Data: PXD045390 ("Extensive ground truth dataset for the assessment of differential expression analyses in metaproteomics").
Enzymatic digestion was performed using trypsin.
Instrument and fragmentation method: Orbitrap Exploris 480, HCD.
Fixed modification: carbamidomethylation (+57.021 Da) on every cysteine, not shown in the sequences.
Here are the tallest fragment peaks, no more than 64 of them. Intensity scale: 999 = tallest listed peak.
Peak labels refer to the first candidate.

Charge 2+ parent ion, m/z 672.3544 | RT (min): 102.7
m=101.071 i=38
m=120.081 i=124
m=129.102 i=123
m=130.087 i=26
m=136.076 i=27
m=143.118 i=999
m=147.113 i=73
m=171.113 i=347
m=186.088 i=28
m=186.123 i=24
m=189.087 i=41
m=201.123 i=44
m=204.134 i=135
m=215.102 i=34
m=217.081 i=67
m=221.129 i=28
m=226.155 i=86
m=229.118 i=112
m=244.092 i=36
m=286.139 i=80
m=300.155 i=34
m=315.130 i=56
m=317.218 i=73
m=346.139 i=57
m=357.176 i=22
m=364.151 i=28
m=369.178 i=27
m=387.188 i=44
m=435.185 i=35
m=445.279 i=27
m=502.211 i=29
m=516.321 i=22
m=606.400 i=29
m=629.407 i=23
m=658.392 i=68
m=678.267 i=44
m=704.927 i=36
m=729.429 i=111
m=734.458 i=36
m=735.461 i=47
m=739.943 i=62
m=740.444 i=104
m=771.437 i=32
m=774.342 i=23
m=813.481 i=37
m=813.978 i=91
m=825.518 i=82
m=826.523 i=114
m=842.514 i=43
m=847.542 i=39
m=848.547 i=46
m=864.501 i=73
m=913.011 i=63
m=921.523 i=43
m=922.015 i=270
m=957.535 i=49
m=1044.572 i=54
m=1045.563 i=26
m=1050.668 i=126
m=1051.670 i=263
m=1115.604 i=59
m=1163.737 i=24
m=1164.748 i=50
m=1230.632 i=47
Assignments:
- y1 +K, 147.11
- y7, 658.39
- y8 +A, 729.43
- y9 +L, 842.51
- y10 +D, 957.54
- y11 +S, 1044.57
- y12 +A, 1115.60
- y13 +D, 1230.63
- b2 +ID, 229.12
- b3 +A, 300.16
- b4 +S, 387.19
- b5 +D, 502.21
- y1-H2O, 129.10
- y1-NH3, 130.09
- b4-H2O, 369.18
- a2, 201.12
- immonium Q, 101.07
Candidate: IDASDLAAQLAGAK (prob. 90%)
Mods: none; Theoretical neutral mass: 1342.7092 Da; Precursor mass error: -11.2 ppm; Share of listed intensity explained: 19%; Backbone bonds with an ion: 8 of 13; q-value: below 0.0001
Likely interfering peptide: AVDTFANELPKPVLAQIGK/3 at m/z 671.05, with b2 171.11, y2 204.13, b3 286.14, y3 317.22, y4 445.28, y8 825.52, y10 1050.67